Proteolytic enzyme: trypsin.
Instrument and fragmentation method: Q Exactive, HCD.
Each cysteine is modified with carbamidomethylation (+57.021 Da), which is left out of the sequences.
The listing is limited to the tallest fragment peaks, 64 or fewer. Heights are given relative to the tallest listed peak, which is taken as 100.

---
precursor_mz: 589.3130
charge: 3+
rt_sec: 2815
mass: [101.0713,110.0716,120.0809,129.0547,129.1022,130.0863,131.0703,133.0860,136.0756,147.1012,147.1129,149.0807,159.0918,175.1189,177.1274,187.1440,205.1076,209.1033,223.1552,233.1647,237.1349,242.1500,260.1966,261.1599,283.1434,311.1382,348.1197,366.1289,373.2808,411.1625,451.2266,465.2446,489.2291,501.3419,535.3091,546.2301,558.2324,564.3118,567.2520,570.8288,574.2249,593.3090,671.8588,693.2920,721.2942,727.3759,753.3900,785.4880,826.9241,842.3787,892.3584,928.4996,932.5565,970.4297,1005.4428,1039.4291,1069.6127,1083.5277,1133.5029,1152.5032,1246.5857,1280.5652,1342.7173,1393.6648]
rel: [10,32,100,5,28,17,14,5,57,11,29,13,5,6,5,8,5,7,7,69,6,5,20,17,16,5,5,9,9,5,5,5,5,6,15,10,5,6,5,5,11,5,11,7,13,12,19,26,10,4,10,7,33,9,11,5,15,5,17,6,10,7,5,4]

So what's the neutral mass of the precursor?
1764.917 Da, i.e. (m/z − 1.00728) × 3.

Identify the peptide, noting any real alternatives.
IFYSDAHFGNIQLIK - 0.99

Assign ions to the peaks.
| m/z | ion |
|---|---|
| 147.1129 | y1 |
| 260.1966 | y2 |
| 373.2808 | y3 |
| 187.1440 | y3^2 |
| 501.3419 | y4 |
| 785.4880 | y7 |
| 932.5565 | y8 |
| 1069.6127 | y9 |
| 535.3091 | y9^2 |
| 570.8288 | y10^2 |
| 1342.7173 | y12 |
| 671.8588 | y12^2 |
| 753.3900 | y13^2 |
| 826.9241 | y14^2 |
| 261.1599 | b2 |
| 1152.5032 | b10 |
| 1393.6648 | b12 |
| 129.1022 | y1-H2O |
| 130.0863 | y1-NH3 |
| 233.1647 | a2 |
| 209.1033 | internal-AH |
| 242.1500 | internal-IQ |
| 283.1434 | internal-FY-CO |
| 311.1382 | internal-FY |
| 348.1197 | internal-YSD-H2O |
| 366.1289 | internal-YSD |
| 411.1625 | internal-SDAH |
| 101.0713 | immonium Q |
| 110.0716 | immonium H |
| 120.0809 | immonium F |
| 136.0756 | immonium Y |

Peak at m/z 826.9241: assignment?
The annotation at m/z 826.9241 is y14^2, which stands for the last 14 residues (FYSDAHFGNIQLIK), charge 2+.